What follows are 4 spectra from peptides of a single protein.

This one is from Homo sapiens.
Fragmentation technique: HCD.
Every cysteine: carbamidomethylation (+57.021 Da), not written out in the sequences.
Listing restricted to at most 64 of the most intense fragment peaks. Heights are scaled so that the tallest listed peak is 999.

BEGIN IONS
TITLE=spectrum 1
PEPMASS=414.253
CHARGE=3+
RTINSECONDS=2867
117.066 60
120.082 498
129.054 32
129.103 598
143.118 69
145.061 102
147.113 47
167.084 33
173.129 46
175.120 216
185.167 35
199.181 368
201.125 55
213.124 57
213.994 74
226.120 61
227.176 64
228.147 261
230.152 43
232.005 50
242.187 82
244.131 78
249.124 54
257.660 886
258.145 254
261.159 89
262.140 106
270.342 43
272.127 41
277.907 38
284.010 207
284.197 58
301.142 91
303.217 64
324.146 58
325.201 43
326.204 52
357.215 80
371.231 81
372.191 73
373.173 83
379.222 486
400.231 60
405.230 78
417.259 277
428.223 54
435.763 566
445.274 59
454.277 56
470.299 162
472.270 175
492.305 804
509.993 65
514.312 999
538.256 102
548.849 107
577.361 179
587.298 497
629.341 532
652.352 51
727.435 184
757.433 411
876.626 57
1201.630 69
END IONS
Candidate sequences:
1. SGLLIKDPNKR (confidence 99%)
Ion assignments:
a2 117.066
b2 145.061
y1 175.120
internal LL-CO 199.181
internal LL 227.176
a3 230.152
internal IK 242.187
internal KD 244.131
y4++ 257.660
b3 258.145
internal GLL 284.197
y2 303.217
internal IKD 357.215
b4 371.231
y6++ 379.222
y3-NH3 400.231
y3 417.259
y7++ 435.763
internal LIKD 470.299
y8++ 492.305
y4 514.312
y9++ 548.849
y10++ 577.361
y5 629.341
b7 727.435
y6 757.433

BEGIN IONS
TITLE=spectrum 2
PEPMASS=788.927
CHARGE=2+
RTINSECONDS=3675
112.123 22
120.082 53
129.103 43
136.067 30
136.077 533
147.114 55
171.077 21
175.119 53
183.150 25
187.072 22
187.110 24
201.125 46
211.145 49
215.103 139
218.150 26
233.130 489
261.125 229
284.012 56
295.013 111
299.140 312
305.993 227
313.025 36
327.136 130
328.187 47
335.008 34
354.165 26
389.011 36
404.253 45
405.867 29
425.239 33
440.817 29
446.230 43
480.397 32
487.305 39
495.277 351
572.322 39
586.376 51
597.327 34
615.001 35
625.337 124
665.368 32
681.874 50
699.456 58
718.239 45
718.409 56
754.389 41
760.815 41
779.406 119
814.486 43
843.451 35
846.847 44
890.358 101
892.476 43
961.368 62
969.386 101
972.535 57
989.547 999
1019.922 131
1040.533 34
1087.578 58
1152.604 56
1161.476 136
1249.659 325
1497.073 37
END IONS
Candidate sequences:
1. VDLPYPLNNFSVAK (confidence 99%)
Ion assignments:
Imm-F 120.082
y1-H2O 129.103
Imm-Y 136.077
y1 147.114
internal LP-CO 183.150
a2 187.110
y2-NH3 201.125
internal LP 211.145
b2 215.103
y2 218.150
internal PY-CO 233.130
internal PY 261.125
b3 328.187
y4 404.253
b4 425.239
y9++ 495.277
y11++ 625.337
y6 665.368
y12++ 681.874
y7 779.406
y8 892.476
y9 989.547
y10 1152.604
y11 1249.659

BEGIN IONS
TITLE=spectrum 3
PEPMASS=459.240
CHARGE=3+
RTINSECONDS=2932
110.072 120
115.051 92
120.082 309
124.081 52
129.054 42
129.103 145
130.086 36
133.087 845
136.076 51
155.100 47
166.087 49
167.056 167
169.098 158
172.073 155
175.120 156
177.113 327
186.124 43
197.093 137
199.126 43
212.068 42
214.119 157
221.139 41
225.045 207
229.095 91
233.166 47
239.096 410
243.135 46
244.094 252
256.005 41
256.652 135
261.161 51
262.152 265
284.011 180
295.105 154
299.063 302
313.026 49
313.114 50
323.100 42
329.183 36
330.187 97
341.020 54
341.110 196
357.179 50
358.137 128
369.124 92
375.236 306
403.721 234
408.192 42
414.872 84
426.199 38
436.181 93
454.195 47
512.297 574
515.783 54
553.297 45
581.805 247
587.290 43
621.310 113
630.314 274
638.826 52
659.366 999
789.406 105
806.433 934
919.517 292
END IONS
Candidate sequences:
1. VNGGELFFHLSR (confidence 90%)
Ion assignments:
Imm-H 110.072
internal GG 115.051
Imm-F 120.082
internal NG 172.073
y1 175.120
a2 186.124
b2-NH3 197.093
b2 214.119
internal NGG 229.095
internal LF-CO 233.166
internal EL 243.135
internal GGE 244.094
y4++ 256.652
internal LF 261.161
y2 262.152
y5++ 330.187
internal GGEL 357.179
internal NGGE 358.137
y3 375.236
y6++ 403.721
y4 512.297
y8-H2O++ 515.783
y9++ 553.297
y10++ 581.805
y11-NH3++ 630.314
y11++ 638.826
y5 659.366
y6-NH3 789.406
y6 806.433
y7 919.517

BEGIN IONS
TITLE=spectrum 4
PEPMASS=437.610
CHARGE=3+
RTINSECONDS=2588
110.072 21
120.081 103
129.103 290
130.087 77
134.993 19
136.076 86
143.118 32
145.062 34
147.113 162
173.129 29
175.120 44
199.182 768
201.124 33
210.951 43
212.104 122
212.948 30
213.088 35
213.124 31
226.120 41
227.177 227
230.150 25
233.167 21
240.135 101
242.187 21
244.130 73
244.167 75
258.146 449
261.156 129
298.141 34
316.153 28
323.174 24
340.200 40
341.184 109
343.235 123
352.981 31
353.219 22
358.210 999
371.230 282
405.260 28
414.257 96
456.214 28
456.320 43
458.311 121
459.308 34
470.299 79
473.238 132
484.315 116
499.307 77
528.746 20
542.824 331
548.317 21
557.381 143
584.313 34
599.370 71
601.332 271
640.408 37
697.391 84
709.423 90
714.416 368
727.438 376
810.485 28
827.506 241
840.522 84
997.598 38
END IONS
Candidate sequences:
1. LLSGLLIKDPNK (confidence 99%)
Ion assignments:
y1-H2O 129.103
y1-NH3 130.087
internal SG 145.062
y1 147.113
internal LS-CO 173.129
a2 199.182
internal LS 201.124
internal PN 212.104
internal DP 213.088
b2 227.177
internal LSG-H2O 240.135
internal IK 242.187
y2-NH3 244.130
internal LSG 258.146
y2 261.156
y3-H2O 340.200
y3-NH3 341.184
a4 343.235
b4-H2O 353.219
y3 358.210
b4 371.230
y7++ 414.257
y4-NH3 456.214
a5 456.320
internal LIKD 470.299
y4 473.238
b5 484.315
y9++ 499.307
y10++ 542.824
y5-NH3 584.313
y11++ 599.370
y5 601.332
y6-NH3 697.391
y6 714.416
y7 827.506

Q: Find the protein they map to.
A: RAC-gamma serine/threonine-protein kinase (AKT3, Q9Y243).

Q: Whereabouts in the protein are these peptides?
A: VDLPYPLNNFSVAK (45-58), VNGGELFFHLSR (228-239), LLSGLLIKDPNK (376-387), SGLLIKDPNKR (378-388).

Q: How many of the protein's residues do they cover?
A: Covered residues: 39/479 (8%).